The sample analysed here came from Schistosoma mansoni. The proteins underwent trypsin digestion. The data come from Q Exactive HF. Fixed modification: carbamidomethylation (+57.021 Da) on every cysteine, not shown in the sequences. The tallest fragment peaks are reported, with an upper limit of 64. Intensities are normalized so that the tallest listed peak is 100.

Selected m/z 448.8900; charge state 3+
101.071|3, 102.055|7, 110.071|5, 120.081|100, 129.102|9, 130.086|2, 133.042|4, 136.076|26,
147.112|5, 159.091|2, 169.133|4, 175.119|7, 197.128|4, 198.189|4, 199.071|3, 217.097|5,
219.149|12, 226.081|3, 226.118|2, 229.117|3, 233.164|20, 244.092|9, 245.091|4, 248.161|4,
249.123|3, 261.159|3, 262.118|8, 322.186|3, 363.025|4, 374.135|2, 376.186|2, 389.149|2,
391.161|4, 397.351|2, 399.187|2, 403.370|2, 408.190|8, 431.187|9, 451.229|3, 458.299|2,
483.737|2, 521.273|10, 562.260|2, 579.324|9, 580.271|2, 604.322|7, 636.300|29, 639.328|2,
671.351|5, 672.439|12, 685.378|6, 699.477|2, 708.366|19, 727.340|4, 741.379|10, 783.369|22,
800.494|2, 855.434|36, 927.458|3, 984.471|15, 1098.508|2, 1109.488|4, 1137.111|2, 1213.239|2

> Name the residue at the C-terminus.
Lysine [K].

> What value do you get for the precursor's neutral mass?
By the relation M = (m/z − 1.00728) × 3, M is 1343.648 Da.

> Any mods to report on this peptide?
No, none to report.

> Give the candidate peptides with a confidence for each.
VFNEFEEFRK - high, 99%

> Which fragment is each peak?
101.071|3 none, 102.055|7 immonium E, 110.071|5 none, 120.081|100 immonium F, 129.102|9 y1-H2O, 130.086|2 y1-NH3, 133.042|4 none, 136.076|26 none,
147.112|5 y1, 159.091|2 none, 169.133|4 none, 175.119|7 none, 197.128|4 none, 198.189|4 none, 199.071|3 none, 217.097|5 none,
219.149|12 a2, 226.081|3 none, 226.118|2 none, 229.117|3 none, 233.164|20 none, 244.092|9 none, 245.091|4 none, 248.161|4 none,
249.123|3 none, 261.159|3 none, 262.118|8 none, 322.186|3 none, 363.025|4 none, 374.135|2 none, 376.186|2 none, 389.149|2 none,
391.161|4 FNE internal, 397.351|2 none, 399.187|2 none, 403.370|2 none, 408.190|8 none, 431.187|9 none, 451.229|3 none, 458.299|2 none,
483.737|2 y7-H2O^2, 521.273|10 none, 562.260|2 EEFR internal, 579.324|9 y4, 580.271|2 none, 604.322|7 none, 636.300|29 none, 639.328|2 none,
671.351|5 none, 672.439|12 none, 685.378|6 none, 699.477|2 none, 708.366|19 y5, 727.340|4 none, 741.379|10 none, 783.369|22 none,
800.494|2 none, 855.434|36 y6, 927.458|3 none, 984.471|15 y7, 1098.508|2 y8, 1109.488|4 none, 1137.111|2 none, 1213.239|2 none